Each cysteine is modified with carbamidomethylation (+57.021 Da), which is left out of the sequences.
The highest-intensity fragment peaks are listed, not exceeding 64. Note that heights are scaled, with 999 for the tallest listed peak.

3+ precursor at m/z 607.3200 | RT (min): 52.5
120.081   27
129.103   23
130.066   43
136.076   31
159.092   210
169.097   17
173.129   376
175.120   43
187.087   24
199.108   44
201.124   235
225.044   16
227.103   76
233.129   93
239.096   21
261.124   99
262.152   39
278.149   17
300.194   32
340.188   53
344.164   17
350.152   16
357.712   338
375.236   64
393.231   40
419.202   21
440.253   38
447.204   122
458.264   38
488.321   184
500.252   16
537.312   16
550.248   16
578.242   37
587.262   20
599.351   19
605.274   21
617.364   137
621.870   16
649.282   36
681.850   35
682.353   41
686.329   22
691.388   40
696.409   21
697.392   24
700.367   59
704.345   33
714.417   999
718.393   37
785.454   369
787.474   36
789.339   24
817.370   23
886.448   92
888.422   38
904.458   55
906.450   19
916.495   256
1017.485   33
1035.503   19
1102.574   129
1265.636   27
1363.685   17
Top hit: SLVGTPYWMAPELISR (prob. 0.99)
Molecular formula: C84H130N20O23S; Intensity explained: 88%; Backbone bonds with an ion: 13 of 15; Species: Homo sapiens; Precursor neutral mass: 1818.938 Da; Order not fixed by the main ion series: S1-L2, G4-T5
Peak labels: immonium Y at 136.076; immonium W at 159.092; int. AP at 169.097; a_2 at 173.129; y_1 at 175.120; int. TP at 199.108; b_2 at 201.124; int. PE at 227.103; int. PY-CO at 233.129; int. PY at 261.124; y_2 at 262.152; b_3 at 300.194; int. PEL at 340.188; int. YW at 350.152; y_6(2+) at 357.712; y_3 at 375.236; y_7(2+) at 393.231; b_5-H2O at 440.253; int. PYW at 447.204; b_5 at 458.264; y_4 at 488.321; int. PYWM at 578.242; y_5-H2O at 599.351; y_5 at 617.364; int. PYWMA at 649.282; y_11(2+) at 681.850; y_11(2+) 13C at 682.353; y_6-H2O at 696.409; y_6-NH3 at 697.392; b_7-H2O at 700.367; y_6 at 714.417; y_7 at 785.454; b_8-H2O at 886.448; b_8 at 904.458; y_8 at 916.495; b_9-H2O at 1017.485; b_9 at 1035.503; y_9 at 1102.574; y_10 at 1265.636

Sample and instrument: Source organism: Homo sapiens. Proteolysis was carried out with trypsin. Acquired with HCD fragmentation.